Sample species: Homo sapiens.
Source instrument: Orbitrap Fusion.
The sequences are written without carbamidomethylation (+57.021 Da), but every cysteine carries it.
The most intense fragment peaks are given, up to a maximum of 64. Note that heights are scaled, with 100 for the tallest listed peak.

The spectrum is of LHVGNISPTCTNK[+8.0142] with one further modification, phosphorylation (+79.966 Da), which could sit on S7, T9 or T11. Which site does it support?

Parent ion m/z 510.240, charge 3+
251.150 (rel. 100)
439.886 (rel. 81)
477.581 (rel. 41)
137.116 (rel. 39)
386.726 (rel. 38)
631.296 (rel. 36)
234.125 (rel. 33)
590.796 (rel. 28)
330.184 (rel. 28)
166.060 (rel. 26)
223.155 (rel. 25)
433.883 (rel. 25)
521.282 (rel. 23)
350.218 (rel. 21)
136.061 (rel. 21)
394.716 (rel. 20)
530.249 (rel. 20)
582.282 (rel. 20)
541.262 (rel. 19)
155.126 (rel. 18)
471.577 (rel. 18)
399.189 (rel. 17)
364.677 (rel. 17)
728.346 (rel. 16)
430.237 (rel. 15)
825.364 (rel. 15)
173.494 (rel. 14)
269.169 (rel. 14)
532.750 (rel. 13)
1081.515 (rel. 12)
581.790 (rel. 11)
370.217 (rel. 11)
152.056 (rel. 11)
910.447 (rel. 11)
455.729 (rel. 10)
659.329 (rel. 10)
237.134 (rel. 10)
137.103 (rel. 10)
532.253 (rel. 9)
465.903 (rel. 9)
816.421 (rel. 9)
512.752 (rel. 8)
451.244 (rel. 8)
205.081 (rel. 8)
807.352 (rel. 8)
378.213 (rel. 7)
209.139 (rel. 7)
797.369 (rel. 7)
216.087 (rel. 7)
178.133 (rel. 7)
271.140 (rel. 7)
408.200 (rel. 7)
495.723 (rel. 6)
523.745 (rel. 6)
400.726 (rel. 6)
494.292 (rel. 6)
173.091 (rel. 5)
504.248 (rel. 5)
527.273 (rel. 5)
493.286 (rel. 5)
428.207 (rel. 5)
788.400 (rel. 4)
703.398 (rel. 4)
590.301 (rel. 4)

Looking at y6++ at 364.677 and y6 at 728.346, the match is with S7, not with T9. For y6++ at 364.677, y4 at 530.249 and y6 at 728.346, S7 gives a match and placement on T11 gives none. Site: S7. Peptide: LHVGNIS[+79.9663]PTCTNK[+8.0142].

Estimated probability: 99%
Annotation: 137.116 -> y1-H2O | 155.126 -> y1 | 209.139 -> int HV-CO | 223.155 -> a2 | 237.134 -> int HV | 251.150 -> b2 | 269.169 -> y2 | 271.140 -> int VGN | 350.218 -> b3 | 364.677 -> y6++ | 370.217 -> y3 | 399.189 -> y7-H3PO4++ | 400.726 -> b8-H3PO4++ | 408.200 -> int HVGN | 451.244 -> b9-H3PO4++ | 455.729 -> y8-H3PO4++ | 477.581 -> p-H3PO4+++ | 493.286 -> a5 | 512.752 -> y9-H3PO4++ | 521.282 -> b5 | 530.249 -> y4 | 541.262 -> y10-H3PO4++ | 581.790 -> b11-H3PO4++ | 590.796 -> y11-H3PO4++ | 631.296 -> y5 | 659.329 -> y12-H3PO4++ | 728.346 -> y6 | 797.369 -> y7-H3PO4 | 910.447 -> y8-H3PO4 | 1081.515 -> y10-H3PO4